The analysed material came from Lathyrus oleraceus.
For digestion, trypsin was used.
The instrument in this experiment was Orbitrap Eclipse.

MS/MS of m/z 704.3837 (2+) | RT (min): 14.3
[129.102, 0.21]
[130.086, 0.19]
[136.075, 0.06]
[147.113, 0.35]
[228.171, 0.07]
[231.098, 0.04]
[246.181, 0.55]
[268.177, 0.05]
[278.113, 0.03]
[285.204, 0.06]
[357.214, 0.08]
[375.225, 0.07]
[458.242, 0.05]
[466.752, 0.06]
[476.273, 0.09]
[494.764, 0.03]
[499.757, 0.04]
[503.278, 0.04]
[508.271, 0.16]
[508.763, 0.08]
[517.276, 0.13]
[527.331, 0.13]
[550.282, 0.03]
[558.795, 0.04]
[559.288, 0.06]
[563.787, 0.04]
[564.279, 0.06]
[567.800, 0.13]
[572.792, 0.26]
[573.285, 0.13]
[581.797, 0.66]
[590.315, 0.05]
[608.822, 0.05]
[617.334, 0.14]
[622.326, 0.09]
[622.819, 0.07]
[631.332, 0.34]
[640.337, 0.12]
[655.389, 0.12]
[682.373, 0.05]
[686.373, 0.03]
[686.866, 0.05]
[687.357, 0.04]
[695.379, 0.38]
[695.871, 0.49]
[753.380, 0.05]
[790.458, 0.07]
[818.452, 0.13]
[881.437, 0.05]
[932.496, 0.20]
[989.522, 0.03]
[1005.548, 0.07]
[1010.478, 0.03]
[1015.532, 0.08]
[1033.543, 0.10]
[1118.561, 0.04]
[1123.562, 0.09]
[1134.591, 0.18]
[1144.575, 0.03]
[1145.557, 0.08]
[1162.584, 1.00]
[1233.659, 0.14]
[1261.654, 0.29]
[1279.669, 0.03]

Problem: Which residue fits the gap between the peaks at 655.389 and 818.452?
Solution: The gap is 163.063, which matches tyrosine (Y), residue mass 163.063.

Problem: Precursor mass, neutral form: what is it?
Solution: M = (m/z − 1.00728) × 2 = 1406.753 Da.

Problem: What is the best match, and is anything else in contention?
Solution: KRIEQYNTEVK (prob. 99%)

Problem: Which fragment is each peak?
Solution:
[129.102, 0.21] y1-H2O
[130.086, 0.19] y1-NH3
[136.075, 0.06] Imm-Y
[147.113, 0.35] y1
[228.171, 0.07] y2-H2O
[231.098, 0.04] int TE
[246.181, 0.55] y2
[268.177, 0.05] b2-NH3
[278.113, 0.03] int YN
[285.204, 0.06] b2
[357.214, 0.08] y3-H2O
[375.225, 0.07] y3
[458.242, 0.05] b7-NH3 2+
[466.752, 0.06] b7 2+
[476.273, 0.09] y4
[494.764, 0.03] ?
[499.757, 0.04] ?
[503.278, 0.04] ?
[508.271, 0.16] b8-H2O 2+
[508.763, 0.08] b8-NH3 2+
[517.276, 0.13] b8 2+
[527.331, 0.13] b4
[550.282, 0.03] ?
[558.795, 0.04] ?
[559.288, 0.06] ?
[563.787, 0.04] ?
[564.279, 0.06] ?
[567.800, 0.13] ?
[572.792, 0.26] b9-H2O 2+
[573.285, 0.13] y5-NH3
[581.797, 0.66] b9 2+
[590.315, 0.05] y5
[608.822, 0.05] ?
[617.334, 0.14] ?
[622.326, 0.09] b10-H2O 2+
[622.819, 0.07] b10-NH3 2+
[631.332, 0.34] b10 2+
[640.337, 0.12] y10 2+
[655.389, 0.12] b5
[682.373, 0.05] ?
[686.373, 0.03] ?
[686.866, 0.05] ?
[687.357, 0.04] ?
[695.379, 0.38] p-H2O 2+
[695.871, 0.49] p-NH3 2+
[753.380, 0.05] y6
[790.458, 0.07] a6
[818.452, 0.13] b6
[881.437, 0.05] y7
[932.496, 0.20] b7
[989.522, 0.03] ?
[1005.548, 0.07] a8
[1010.478, 0.03] y8
[1015.532, 0.08] b8-H2O
[1033.543, 0.10] b8
[1118.561, 0.04] ?
[1123.562, 0.09] y9
[1134.591, 0.18] a9
[1144.575, 0.03] b9-H2O
[1145.557, 0.08] b9-NH3
[1162.584, 1.00] b9
[1233.659, 0.14] a10
[1261.654, 0.29] b10
[1279.669, 0.03] y10

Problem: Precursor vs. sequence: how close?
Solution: +0.8 ppm, based on a calculated m/z of 704.3832.

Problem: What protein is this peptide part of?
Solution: ATP synthase subunit alpha, chloroplastic (atpA, P08215, Pisum sativum), residues 15 to 25 (shared; other genes: 2).

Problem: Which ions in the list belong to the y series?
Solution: y1, y2, y3, y4, y5, y6, y7, y8, y9 and y10.

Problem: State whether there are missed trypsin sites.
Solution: 2 missed: after K1 and R2.